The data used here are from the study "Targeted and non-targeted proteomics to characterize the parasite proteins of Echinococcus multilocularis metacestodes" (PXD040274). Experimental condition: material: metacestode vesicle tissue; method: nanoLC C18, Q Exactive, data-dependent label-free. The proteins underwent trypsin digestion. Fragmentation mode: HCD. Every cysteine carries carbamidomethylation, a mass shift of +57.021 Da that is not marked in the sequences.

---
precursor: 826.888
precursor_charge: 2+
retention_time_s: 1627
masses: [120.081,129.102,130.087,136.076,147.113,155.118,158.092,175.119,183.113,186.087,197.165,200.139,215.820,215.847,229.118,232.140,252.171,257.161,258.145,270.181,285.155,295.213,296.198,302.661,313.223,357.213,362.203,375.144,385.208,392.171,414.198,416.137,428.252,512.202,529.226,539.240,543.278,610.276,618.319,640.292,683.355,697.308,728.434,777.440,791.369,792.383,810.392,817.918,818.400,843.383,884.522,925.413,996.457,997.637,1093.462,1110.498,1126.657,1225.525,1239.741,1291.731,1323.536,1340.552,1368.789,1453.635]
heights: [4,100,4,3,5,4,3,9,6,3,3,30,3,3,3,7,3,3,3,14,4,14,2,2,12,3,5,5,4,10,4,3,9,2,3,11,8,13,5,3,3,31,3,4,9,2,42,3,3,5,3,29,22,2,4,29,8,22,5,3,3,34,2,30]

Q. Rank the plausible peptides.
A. AKLDDNADLSAFCGR (confident, 99%)

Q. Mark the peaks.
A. 120.081 [imm(F)] | 158.092 [y1-NH3] | 175.119 [y1] | 183.113 [b2-NH3] | 186.087 [int NA] | 200.139 [b2] | 229.118 [int LD] | 232.140 [y2] | 295.213 [b3-H2O] | 296.198 [b3-NH3] | 313.223 [b3] | 357.213 [int KLD] | 375.144 [y3-NH3] | 392.171 [y3] | 414.198 [int NADL] | 428.252 [b4] | 539.240 [y4] | 543.278 [b5] | 610.276 [y5] | 640.292 [b6-NH3] | 697.308 [y6] | 791.369 [y14²⁺] | 792.383 [y7-H2O] | 810.392 [y7] | 843.383 [b8] | 925.413 [y8] | 996.457 [y9] | 1093.462 [y10-NH3] | 1110.498 [y10] | 1225.525 [y11] | 1323.536 [y12-NH3] | 1340.552 [y12] | 1453.635 [y13]

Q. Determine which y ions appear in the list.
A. y1, y2, y3, y4, y5, y6, y7, y8, y9, y10, y11, y12, y13 and y14.

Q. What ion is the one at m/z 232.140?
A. m/z 232.140, ion y2, the last 2 residues (GR), charge 1+.

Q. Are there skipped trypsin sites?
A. Cleavage was missed after K2, for a total of 1.